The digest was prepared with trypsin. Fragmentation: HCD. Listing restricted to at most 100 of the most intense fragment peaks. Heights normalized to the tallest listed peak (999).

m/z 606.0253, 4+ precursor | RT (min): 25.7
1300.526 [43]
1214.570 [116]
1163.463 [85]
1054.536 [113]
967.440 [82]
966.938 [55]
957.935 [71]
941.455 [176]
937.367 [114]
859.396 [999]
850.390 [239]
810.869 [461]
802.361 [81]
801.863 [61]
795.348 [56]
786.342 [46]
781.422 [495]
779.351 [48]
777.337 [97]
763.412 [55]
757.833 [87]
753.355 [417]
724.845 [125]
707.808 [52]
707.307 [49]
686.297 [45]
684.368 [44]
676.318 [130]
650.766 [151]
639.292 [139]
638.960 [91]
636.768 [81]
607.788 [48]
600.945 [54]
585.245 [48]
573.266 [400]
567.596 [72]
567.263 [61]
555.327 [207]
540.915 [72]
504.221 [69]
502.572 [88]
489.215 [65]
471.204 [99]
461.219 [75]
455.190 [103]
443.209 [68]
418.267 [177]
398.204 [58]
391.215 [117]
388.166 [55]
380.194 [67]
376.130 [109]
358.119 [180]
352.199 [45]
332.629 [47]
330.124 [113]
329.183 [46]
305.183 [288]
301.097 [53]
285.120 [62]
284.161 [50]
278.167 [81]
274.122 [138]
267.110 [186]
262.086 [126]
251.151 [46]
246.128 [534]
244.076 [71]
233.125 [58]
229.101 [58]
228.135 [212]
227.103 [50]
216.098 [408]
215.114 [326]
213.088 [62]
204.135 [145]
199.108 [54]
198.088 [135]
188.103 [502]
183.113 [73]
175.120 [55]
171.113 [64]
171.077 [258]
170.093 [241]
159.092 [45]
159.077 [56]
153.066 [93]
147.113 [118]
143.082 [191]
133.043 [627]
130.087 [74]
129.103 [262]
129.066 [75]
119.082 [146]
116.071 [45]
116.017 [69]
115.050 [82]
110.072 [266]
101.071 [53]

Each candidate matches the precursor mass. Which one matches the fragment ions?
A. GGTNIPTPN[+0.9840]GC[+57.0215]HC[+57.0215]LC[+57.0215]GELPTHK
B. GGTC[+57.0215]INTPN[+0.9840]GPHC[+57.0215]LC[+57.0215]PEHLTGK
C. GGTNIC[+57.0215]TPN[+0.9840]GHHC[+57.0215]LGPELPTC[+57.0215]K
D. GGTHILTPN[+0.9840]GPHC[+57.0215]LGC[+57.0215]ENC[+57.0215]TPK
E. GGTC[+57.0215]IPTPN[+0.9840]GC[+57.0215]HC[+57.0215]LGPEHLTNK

B. Matched b and y fragment ions: 10 for A, 26 for B, 10 for C, 3 for D and 6 for E.

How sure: firm
Matched peaks: y1 = 147.11, y2 = 204.14, y3 = 305.18, y4 = 418.27, y5 = 555.33, y5++ = 278.17, y6 = 684.37, y7 = 781.42, y7++ = 391.22, y8 = 941.46, y9 = 1054.54, y10 = 1214.57, y10++ = 607.79, y11++ = 676.32, y12++ = 724.85, y13++ = 753.36, y13+++ = 502.57, y14++ = 810.87, y14+++ = 540.92, y15++ = 859.40, y15+++ = 573.27, y17++ = 966.94, b2 = 115.05, b3 = 216.10, b4 = 376.13, b5 = 489.22, y1-H2O = 129.10, y1-NH3 = 130.09, y7-H2O = 763.41, y14-H2O++ = 801.86, y14-NH3++ = 802.36, y15-H2O++ = 850.39, y17-H2O++ = 957.94, b3-H2O = 198.09, b4-H2O = 358.12, b5-H2O = 471.20, b6-H2O = 585.25, b7-H2O = 686.30, a3 = 188.10, a5 = 461.22, internal-GT = 159.08, internal-TP-CO = 171.11, internal-TP = 199.11, internal-PN[+0.9840] = 213.09, internal-PE = 227.10, internal-IN = 228.14, internal-TC[+57.0215]-H2O = 244.08, internal-C[+57.0215]I-CO = 246.13, internal-HL = 251.15, internal-TC[+57.0215] = 262.09, internal-EH = 267.11, internal-C[+57.0215]I = 274.12, internal-INT = 329.18, internal-HLT = 352.20, internal-EHL = 380.19, internal-C[+57.0215]IN = 388.17, internal-PN[+0.9840]GPH = 504.22, imm. H = 110.07, imm. C(cam) = 133.04, y17++ isotope = 967.44